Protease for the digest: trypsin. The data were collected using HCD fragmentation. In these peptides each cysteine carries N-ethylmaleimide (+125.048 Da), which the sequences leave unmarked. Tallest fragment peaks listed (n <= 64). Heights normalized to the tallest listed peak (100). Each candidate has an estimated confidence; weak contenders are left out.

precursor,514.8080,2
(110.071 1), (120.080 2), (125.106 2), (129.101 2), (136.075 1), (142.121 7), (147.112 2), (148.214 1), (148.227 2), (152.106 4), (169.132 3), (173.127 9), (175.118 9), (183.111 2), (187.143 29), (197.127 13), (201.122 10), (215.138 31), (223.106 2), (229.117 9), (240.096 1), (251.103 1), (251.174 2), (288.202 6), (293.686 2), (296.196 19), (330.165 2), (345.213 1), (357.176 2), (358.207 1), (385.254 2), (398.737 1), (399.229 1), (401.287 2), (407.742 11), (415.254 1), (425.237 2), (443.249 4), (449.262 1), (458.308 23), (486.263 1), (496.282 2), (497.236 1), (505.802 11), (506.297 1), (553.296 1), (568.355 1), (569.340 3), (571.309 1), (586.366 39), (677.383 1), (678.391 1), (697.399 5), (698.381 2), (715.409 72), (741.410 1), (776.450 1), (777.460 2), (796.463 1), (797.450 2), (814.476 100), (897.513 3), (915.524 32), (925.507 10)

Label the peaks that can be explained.
173.127 -> TV-CO internal, 175.118 -> y1, 183.111 -> TV-H2O internal, 187.143 -> a2, 197.127 -> b2-H2O, 201.122 -> TV internal, 215.138 -> b2, 229.117 -> VE internal, 288.202 -> y2, 293.686 -> y5 2+, 296.196 -> b3-H2O, 330.165 -> TVE internal, 357.176 -> VEQ internal, 358.207 -> y6 2+, 398.737 -> y7-H2O 2+, 399.229 -> y7-NH3 2+, 401.287 -> y3, 407.742 -> y7 2+, 415.254 -> a4, 425.237 -> b4-H2O, 443.249 -> b4, 449.262 -> y8-H2O 2+, 458.308 -> y4, 505.802 -> parent-H2O 2+, 506.297 -> parent-NH3 2+, 553.296 -> b5-H2O, 569.340 -> y5-NH3, 571.309 -> b5, 586.366 -> y5, 697.399 -> y6-H2O, 698.381 -> y6-NH3, 715.409 -> y6, 741.410 -> b7, 796.463 -> y7-H2O, 797.450 -> y7-NH3, 814.476 -> y7, 897.513 -> y8-H2O, 915.524 -> y8

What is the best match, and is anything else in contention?
LTVEQGLLR [almost certain]